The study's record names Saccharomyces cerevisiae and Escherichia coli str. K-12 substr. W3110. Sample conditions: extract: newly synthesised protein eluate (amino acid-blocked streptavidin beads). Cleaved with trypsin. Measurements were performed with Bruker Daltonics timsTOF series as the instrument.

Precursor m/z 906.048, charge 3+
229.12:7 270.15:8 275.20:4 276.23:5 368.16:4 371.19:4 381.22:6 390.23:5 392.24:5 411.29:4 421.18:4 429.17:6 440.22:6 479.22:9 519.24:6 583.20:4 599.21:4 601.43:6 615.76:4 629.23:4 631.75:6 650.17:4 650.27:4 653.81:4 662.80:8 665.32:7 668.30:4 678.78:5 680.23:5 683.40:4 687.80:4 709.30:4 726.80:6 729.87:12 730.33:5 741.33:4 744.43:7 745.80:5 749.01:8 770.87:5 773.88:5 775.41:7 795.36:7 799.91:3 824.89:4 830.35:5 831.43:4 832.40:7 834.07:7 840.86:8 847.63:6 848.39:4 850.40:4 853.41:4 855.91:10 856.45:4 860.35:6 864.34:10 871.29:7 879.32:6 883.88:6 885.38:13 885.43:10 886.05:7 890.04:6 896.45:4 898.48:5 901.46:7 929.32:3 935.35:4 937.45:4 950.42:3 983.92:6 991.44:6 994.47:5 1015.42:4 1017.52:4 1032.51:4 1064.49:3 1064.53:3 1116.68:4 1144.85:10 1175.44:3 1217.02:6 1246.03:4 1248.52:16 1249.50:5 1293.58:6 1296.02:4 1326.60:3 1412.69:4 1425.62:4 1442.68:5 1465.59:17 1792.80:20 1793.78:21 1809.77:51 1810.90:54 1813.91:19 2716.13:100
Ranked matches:
#1 HM(ox)DDIISGEFSSGMMADWANDDKK 0.90
Modified residues: oxidation on M2
Share of listed intensity explained: 20%
Cleavages seen: 6 of 23
Fragment assignments: 275.20 y2 | 390.23 y3 | 615.76 b11-H2O++ | 687.80 b13-H2O++ | 741.33 b6 | 885.38 b8 | 950.42 b9-CH4SO | 991.44 y8 | 1248.52 b11 | 2716.13 precursor